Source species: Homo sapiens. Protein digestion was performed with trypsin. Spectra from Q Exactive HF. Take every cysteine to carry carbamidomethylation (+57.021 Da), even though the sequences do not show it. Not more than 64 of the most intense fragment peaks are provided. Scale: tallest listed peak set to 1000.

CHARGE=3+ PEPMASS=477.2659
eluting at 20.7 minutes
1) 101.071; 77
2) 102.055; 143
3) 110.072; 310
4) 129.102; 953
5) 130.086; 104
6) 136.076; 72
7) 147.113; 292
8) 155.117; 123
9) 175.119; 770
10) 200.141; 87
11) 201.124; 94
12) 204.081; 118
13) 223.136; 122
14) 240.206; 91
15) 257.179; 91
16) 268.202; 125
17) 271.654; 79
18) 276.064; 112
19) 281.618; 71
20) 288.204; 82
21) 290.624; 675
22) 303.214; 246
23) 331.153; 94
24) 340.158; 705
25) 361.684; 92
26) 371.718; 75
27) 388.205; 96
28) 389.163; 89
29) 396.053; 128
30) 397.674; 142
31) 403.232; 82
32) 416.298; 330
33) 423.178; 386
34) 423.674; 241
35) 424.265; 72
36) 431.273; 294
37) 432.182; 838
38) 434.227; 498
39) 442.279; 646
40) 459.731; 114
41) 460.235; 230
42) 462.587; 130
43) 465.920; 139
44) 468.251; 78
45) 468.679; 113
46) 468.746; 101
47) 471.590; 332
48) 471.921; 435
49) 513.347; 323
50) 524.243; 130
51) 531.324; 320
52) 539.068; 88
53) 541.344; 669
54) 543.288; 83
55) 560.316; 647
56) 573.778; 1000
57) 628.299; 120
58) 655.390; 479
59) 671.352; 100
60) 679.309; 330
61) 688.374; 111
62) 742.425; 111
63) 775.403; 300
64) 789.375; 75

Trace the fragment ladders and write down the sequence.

The precursor m/z of 477.2659 at charge 3+ translates to a neutral mass of 1428.776 Da.

y-ion series, C-terminus onward, starting at 19.018 (water plus a proton):
y1 175.119: +156.101 = R
y2 303.214: +128.095 = K
y3 431.273: +128.059 = Q
y4 560.316: +129.043 = E
y5 688.374: +128.058 = Q
y6 775.403: +87.029 = S
Step from the final y ion to the whole peptide (MH+): 654.38 = residues not identified by this step

b series, read from the N-terminus, starting from a proton (1.007):
b ion 442.279: +441.272 = residues not identified by this step
b ion 541.344: +99.065 = V
b ion 655.390: +114.046 = N
b ion 742.425: +87.035 = S

Reading, N- to C-terminus: [441.272]VNSQEQKR (unresolved stretches are given as masses).

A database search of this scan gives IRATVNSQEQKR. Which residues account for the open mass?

Gap 441.272 -> IRAT (441.270)
The peptide's calculated mass is 1428.780 Da.

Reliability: secure, 99%
Matched peaks:
mz,ion
101.071,Q immonium
102.055,E immonium
175.119,y1
271.654,y4-H2O^2
303.214,y2
371.718,b7^2
388.205,y6^2
424.265,b4-H2O
431.273,y3
442.279,b4
471.590,p-NH3^3
471.921,p-NH3^3+i
513.347,a5
541.344,b5
543.288,y4-NH3
560.316,y4
655.390,b6
671.352,y5-NH3
688.374,y5
742.425,b7
775.403,y6